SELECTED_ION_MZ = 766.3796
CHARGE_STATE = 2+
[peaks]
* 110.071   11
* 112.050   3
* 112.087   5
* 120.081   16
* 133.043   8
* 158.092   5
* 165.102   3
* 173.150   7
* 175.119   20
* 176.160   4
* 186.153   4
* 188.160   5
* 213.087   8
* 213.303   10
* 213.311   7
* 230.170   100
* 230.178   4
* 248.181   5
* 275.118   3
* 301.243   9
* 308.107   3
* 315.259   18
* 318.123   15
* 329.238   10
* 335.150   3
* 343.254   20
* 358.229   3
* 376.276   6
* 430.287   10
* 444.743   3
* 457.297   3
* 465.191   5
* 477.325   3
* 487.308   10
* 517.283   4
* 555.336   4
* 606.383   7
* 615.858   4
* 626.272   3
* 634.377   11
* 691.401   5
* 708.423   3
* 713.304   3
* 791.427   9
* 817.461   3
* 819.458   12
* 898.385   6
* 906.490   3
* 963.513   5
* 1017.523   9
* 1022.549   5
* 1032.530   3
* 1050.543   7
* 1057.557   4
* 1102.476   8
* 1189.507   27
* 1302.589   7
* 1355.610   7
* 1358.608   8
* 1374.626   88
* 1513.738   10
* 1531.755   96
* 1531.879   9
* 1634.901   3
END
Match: (+229.16)-LSGFGQSGSFC(+57.02)R
Conf.: 99%
Monoisotopic mass: 1530.7452 Da | Precursor error: -0.4 ppm | Share of listed intensity explained: 60% | Cleavages seen: 11 of 11 | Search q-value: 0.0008 | From protein: Alpha-methylacyl-CoA racemase (AMACR, Q9UHK6) | Protein's organism: Homo sapiens | Order not fixed by the main ion series: none
Assignments:
ion	m/z
cleaved tag	230.170
precursor	1531.755
y(11)	1189.507
b(1)	343.254
y(1)	175.119
a(1)	315.259
imm. F	120.081
y(2)-NH3	318.123
b(6)	819.458
b(4)	634.377
b(3)	487.308
b(2)	430.287
y(10)	1102.476
imm. C(cam)	133.043
b(9)	1050.543
a(4)	606.383
y(8)	898.385
b(5)	691.401
y(3)-NH3	465.191
y(1)-NH3	158.092
b(8)	963.513
imm. R-NH3	112.087
a(9)	1022.549
b(7)	906.490
y(5)	626.272
b(9)-H2O	1032.530
y(6)	713.304
y(2)	335.150

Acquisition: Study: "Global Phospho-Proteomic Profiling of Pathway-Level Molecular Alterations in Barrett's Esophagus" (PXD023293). organism=Homo sapiens. Conditions of this sample: material: esophageal biopsy; multiplexed: Barrett's esophagus, paired adjacent normal and non-Barrett's control biopsies. Digestion: trypsin. The mass spectrometer used for acquisition was Q Exactive HF-X. Note that fragments of known charge are reported as if singly charged.